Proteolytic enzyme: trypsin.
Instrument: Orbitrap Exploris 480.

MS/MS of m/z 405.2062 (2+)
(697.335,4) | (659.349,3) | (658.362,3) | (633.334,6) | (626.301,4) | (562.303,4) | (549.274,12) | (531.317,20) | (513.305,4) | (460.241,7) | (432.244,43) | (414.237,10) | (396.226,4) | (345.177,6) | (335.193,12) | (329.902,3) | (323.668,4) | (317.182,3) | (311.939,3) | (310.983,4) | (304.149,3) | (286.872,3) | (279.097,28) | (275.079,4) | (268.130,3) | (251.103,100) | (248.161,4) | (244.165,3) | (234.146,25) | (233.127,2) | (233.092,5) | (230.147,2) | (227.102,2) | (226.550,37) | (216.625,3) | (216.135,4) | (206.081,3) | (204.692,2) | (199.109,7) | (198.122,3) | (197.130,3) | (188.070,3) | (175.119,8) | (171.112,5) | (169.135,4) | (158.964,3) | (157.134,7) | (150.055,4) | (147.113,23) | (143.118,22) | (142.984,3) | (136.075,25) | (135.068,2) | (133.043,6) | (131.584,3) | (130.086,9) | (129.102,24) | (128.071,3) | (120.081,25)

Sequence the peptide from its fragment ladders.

Charge 2+ and m/z 405.2062 put the neutral mass of the precursor at 808.398 Da.

y ladder from the C-terminus, baseline water + proton = 19.018:
y1 147.113: +128.095 = K
y2 234.146: +87.033 = S
y3 335.193: +101.047 = T
y4 432.244: +97.051 = P
y5 531.317: +99.073 = V
How far from the last y ion to MH+? 278.09 = a gap that may be D + Y, or M + M(+15.99) (this step gives no order)

Putting the steps together: [gap 278.09]VPTSK. This is not a full sequence.

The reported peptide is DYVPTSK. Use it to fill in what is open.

Gap 278.09 -> DY (278.090)
Its calculated mass is 808.397 Da, and the precursor gives 808.398.

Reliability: 0.98
Fragment assignments:
a2	251.103
y4	432.244
b2	279.097
y2	234.146
immonium Y	136.075
y1-H2O	129.102
y1	147.113
y5	531.317
y3	335.193
y4-H2O	414.237
y1-NH3	130.086
internal-PT	199.109
internal-PT-CO	171.112
y2-H2O	216.135
y5-H2O	513.305
internal-VP-CO	169.135
y3-H2O	317.182
internal-VP	197.130
y4++	216.625